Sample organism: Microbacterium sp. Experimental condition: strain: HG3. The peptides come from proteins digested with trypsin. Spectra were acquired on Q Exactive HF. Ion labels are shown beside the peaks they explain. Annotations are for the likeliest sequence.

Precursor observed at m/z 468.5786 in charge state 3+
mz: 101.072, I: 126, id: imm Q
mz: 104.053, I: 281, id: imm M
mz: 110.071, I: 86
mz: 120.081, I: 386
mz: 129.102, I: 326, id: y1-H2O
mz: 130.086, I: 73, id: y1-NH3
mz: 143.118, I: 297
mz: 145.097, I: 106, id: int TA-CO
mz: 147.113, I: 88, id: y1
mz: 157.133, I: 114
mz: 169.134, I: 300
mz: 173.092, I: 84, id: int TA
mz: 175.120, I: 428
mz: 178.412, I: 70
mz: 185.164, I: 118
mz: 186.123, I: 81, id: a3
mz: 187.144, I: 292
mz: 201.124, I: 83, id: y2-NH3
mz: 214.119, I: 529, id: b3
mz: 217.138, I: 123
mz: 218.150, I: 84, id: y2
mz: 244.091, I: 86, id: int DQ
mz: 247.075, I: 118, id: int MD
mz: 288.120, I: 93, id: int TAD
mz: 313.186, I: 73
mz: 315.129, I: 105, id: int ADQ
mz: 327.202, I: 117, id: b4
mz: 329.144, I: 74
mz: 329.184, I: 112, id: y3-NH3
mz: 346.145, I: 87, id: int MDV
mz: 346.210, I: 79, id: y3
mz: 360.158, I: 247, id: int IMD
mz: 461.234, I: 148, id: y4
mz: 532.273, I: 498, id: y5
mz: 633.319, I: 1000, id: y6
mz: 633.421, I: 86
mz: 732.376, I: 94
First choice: GGVIMDVVTADQAK
ID confidence: almost certain
Also possible: none
PTMs: none
Explained intensity: 64%
Backbone bonds with an ion: 8 of 13
Measured neutral mass: 1402.714 Da
Order taken from the database: G1-V3, M5-V8